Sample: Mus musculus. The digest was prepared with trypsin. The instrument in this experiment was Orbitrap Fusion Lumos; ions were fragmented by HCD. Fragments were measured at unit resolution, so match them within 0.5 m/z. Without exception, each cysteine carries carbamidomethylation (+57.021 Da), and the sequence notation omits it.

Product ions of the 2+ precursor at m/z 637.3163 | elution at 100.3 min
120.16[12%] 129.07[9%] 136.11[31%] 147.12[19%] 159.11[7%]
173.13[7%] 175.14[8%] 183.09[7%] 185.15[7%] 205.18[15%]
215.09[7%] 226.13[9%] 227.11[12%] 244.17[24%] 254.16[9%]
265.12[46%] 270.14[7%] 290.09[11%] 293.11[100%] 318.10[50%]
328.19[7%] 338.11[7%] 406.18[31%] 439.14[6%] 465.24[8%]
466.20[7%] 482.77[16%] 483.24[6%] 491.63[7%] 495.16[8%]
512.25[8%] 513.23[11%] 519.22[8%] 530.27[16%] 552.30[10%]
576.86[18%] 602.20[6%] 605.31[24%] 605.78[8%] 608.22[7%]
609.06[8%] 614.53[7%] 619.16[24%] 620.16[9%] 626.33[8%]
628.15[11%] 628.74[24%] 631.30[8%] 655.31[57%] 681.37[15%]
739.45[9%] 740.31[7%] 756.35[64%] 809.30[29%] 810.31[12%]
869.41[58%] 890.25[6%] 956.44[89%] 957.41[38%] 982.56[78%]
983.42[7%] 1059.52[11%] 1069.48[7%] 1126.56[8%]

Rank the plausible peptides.
M[Oxidation]GIFQETLYR 99%

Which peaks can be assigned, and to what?
175.14  y1
338.11  y2
552.30  y4
681.37  y5
809.30  y6
956.44  y7
1069.48  y8
1126.56  y9
205.18  b2
318.10  b3
465.24  b4
290.09  a3
628.15  precursor-H2O++
136.11  imm Y
810.31  y6 iso1
957.41  y7 iso1

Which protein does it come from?
Nucleotide sugar transporter SLC35B4 (Slc35b4, Q8CIA5), residues 177 to 186.

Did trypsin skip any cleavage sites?
Zero.